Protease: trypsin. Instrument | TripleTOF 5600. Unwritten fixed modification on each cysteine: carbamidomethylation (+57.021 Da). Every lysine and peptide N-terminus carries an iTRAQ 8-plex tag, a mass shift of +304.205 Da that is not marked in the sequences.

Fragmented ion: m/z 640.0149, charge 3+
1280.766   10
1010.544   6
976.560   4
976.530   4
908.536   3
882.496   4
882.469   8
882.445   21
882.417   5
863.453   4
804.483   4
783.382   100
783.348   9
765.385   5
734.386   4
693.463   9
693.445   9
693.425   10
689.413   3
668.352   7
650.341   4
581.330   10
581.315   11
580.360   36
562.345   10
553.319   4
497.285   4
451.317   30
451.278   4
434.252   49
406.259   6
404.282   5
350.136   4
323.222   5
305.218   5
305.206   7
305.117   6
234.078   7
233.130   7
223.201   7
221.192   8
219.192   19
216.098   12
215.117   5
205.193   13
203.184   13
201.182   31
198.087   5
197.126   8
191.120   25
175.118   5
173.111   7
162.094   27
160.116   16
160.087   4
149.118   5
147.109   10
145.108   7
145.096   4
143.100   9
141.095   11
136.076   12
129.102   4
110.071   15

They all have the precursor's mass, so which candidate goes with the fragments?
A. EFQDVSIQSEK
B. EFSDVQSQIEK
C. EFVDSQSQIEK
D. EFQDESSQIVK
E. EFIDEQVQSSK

Candidate B.

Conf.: confident, 99%
Annotated peaks: 198.087 -> int. QS-18; 216.098 -> int. QS; 350.136 -> int. FSD; 406.259 -> a1; 434.252 -> b1; 451.317 -> y1; 562.345 -> y2-18; 580.360 -> y2; 581.330 -> b2; 650.341 -> b3-18; 668.352 -> b3; 693.445 -> y3; 734.386 -> y10-17^2+; 783.382 -> b4; 804.483 -> y4-17; 882.445 -> b5; 908.536 -> y5